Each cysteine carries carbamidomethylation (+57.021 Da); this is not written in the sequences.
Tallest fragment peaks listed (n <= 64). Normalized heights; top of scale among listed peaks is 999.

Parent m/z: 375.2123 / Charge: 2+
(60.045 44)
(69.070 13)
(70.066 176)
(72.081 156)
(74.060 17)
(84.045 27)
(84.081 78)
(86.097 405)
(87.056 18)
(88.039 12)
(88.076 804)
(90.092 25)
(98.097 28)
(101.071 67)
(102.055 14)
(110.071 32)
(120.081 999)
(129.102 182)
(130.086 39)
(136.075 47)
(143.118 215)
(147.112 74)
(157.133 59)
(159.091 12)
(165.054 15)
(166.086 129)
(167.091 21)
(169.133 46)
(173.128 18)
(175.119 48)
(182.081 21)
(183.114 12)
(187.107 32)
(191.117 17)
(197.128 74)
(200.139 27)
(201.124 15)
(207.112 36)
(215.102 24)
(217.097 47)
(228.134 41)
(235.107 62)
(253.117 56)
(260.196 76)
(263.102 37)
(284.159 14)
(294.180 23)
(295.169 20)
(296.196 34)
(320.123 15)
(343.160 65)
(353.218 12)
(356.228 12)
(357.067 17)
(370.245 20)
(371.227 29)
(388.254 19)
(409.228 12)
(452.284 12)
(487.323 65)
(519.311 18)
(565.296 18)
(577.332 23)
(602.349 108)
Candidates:
1. IAGDVFK | 55%
Peaks accounted for: 72.081: Imm-V, 84.081: Imm-K-NH3, 86.097: Imm-L/I, 88.039: Imm-D, 120.081: Imm-F, 129.102: y1-H2O+, 130.086: y1-NH3+, 147.112: y1+, 157.133: a2+, 294.180: y2+, 343.160: internal-AGDV, 565.296: y5+

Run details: The sample: genotype: wild type; material: liver. The digesting enzyme was trypsin. Spectra were acquired by HCD fragmentation.